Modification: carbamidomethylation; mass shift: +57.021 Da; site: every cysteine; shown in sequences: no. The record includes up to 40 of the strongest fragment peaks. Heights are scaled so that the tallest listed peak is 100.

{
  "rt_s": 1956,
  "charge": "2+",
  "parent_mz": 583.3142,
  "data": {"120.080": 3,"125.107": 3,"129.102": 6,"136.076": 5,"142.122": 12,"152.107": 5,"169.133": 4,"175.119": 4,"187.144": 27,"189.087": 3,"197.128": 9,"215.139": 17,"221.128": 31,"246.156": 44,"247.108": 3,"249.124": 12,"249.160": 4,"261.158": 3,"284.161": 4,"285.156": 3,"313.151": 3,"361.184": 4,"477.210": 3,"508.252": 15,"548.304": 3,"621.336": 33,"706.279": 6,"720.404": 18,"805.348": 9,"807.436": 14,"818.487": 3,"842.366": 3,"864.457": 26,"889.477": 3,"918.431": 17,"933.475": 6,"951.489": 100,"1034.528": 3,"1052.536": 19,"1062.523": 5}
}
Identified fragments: 175.119 -> y1 | 246.156 -> y2 | 361.184 -> y3 | 508.252 -> y4 | 621.336 -> y5 | 720.404 -> y6 | 807.436 -> y7 | 864.457 -> y8 | 951.489 -> y9 | 1052.536 -> y10 | 215.139 -> b2 | 933.475 -> y9-H2O | 1034.528 -> y10-H2O | 197.128 -> b2-H2O | 284.161 -> b3-H2O | 187.144 -> a2 | 189.087 -> internal TS | 261.158 -> internal LF | 120.080 -> imm. F
Match: LTSGSVLFDAR [high]
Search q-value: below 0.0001 | From protein: DUF6443 domain-containing protein (Fjoh_2668, A5FGI4) | Location: 1579-1589 | Taxon: Flavobacterium johnsoniae | Observed mass: 1164.614 Da | Order not shown by the fragments: none

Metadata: The biological material was derived from Flavobacterium johnsoniae UW101. Sample conditions: strain: UW101; extract: SDS-PAGE gel bands, trypsin digest. The enzyme used for digestion was trypsin. The mass spectrometer used for acquisition was Orbitrap Fusion Lumos.